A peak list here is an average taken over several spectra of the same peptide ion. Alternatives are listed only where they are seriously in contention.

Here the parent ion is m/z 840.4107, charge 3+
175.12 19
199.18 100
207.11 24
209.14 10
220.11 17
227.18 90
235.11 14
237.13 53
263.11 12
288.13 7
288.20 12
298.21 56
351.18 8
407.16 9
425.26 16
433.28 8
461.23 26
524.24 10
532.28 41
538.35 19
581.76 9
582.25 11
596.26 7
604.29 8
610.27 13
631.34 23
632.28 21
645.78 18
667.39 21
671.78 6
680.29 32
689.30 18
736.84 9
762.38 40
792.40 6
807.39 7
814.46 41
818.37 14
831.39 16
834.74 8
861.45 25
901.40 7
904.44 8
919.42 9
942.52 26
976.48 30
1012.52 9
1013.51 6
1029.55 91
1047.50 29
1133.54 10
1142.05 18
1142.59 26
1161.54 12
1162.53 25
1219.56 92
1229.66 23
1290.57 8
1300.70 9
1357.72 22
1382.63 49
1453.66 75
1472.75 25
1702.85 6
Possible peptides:
1. VHNSGHWTQN[Deamidated]GASISQFELHLR	0.99
Modifications: deamidation on N10; Bonds covered: 19 of 21; Source protein: N5-carboxyaminoimidazole ribonucleotide synthase (purK, P09029); Location: 243-264; Protein's organism: Escherichia coli; Order taken from the database: S4-H6
Peak identities:
- 175.12: y1
- 288.20: y2
- 425.26: y3
- 538.35: y4
- 667.39: y5
- 814.46: y6
- 942.52: y7
- 1029.55: y8
- 1229.66: y10
- 1300.70: y11
- 1357.72: y12
- 1472.75: y13
- 1142.05: y20(2+)
- 807.39: y21(3+)
- 237.13: b2
- 351.18: b3
- 632.28: b6
- 818.37: b7
- 919.42: b8
- 524.24: b9(2+)
- 581.76: b10(2+)
- 610.27: b11(2+)
- 1290.57: b12
- 645.78: b12(2+)
- 689.30: b13(2+)
- 1012.52: y8-NH3
- 792.40: y14-NH3(2+)
- 1133.54: y20-NH3(2+)
- 901.40: b8-H2O
- 680.29: b13-H2O(2+)
- 736.84: b14-H2O(2+)
- 209.14: a2
- 604.29: a6
- 834.74: prec-NH3(3+)
- 288.13: int(WT)
- 582.25: b10(2+) 13C
- 1013.51: y8-NH3 13C

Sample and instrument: Sample species: Escherichia coli. For these spectra the fragmentation method was HCD.